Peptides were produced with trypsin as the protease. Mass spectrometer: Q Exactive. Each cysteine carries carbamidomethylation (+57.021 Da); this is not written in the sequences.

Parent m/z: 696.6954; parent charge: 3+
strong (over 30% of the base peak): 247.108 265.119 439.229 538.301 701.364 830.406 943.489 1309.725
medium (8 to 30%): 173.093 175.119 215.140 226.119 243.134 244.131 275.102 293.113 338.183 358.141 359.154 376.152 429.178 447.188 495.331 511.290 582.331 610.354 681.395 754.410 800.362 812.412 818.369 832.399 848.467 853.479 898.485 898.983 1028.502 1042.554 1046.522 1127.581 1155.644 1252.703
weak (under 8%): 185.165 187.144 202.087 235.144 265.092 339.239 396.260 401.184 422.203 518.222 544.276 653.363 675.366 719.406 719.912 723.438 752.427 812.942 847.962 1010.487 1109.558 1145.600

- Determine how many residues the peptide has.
  A total of 18 residues.

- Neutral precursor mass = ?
  2087.064 Da, found by subtracting 1.00728 from the m/z and multiplying the difference by 3.

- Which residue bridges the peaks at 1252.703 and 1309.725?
  Delta = 57.022; match: glycine (G) (residue mass 57.021).

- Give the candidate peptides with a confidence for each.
  EYTAADKGPLVLEYVTYR, 99%

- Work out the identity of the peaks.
  y1 +R (175.12), y2 +Y (338.18), y3 +T (439.23), y4 +V (538.30), y5 +Y (701.36), y6 +E (830.41), y7 +L (943.49), y8 +V (1042.55), y9 +L (1155.64), y10 +P (1252.70), y11 +G (1309.73), y12(2+) +K (719.41), y15(2+) +AAD (847.96), y16(2+) +T (898.49), b2 +EY (293.11), b10 (1046.52), b11 +V (1145.60), y3-NH3 (422.20), b2-H2O (275.10), b3-H2O (376.15), b4-H2O (447.19), b5-H2O (518.22), b8-H2O (818.37), b10-H2O (1028.50), b11-H2O (1127.58), a2 (265.12), int(TA) (173.09), int(LE-CO) (215.14), int(LE) (243.13), int(DK) (244.13), int(TAAD) (359.15), int(KGPL) (396.26), y12(2+)+i (719.91), y15(2+)+i (848.47), y16(2+)+i (898.98)

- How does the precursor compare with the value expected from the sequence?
  Error in ppm: +3.3 (calculated m/z 696.6931).

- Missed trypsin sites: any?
  The count is 1, after K7.

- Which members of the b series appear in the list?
  b2, b10 and b11.